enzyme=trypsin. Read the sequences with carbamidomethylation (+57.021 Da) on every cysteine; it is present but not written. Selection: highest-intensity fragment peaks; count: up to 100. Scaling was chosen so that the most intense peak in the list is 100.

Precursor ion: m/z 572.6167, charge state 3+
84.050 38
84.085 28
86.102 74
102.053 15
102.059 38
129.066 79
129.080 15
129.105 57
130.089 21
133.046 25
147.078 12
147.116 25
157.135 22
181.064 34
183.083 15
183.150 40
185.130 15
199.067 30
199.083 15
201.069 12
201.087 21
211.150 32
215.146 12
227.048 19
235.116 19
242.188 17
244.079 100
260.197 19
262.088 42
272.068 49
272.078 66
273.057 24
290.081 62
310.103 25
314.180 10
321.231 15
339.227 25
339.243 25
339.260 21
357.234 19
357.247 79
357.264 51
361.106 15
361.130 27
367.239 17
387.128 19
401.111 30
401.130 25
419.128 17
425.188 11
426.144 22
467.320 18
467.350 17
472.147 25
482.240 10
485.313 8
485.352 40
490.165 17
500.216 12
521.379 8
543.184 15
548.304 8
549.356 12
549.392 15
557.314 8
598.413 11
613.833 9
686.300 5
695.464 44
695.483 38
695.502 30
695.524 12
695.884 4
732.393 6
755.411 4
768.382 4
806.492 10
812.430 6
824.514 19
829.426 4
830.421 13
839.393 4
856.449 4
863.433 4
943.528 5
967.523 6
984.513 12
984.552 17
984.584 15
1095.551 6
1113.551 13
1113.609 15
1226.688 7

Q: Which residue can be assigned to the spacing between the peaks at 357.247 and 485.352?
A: The distance between the peaks is 128.105, which fits the residue mass of lysine (K), 128.095.

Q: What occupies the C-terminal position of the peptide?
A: The residue is lysine (K).

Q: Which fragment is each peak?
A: 102.05 = a1 | 130.09 = y1-NH3 | 242.19 = y2-H2O | 260.20 = y2 | 262.09 = a2 | 272.07 = b2-H2O | 290.08 = b2 | 357.25 = y3 | 401.11 = b3-H2O | 419.13 = b3 | 472.15 = b4-H2O | 485.35 = y4 | 490.17 = b4 | 500.22 = int(CEPI) | 548.30 = y9-H2O++ | 613.83 = y10++ | 695.48 = y6 | 824.51 = y7 | 967.52 = y8-NH3 | 984.55 = y8 | 1113.61 = y9 | 1226.69 = y10

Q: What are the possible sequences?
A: ECEAIECEPIKPLK
Confidence: high, 99%

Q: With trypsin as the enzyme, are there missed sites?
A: Missed sites: 0.

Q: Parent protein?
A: NADH dehydrogenase (BIZ48_04810, A0A1Q9J9H5, Helicobacter pylori), residues 729 to 742.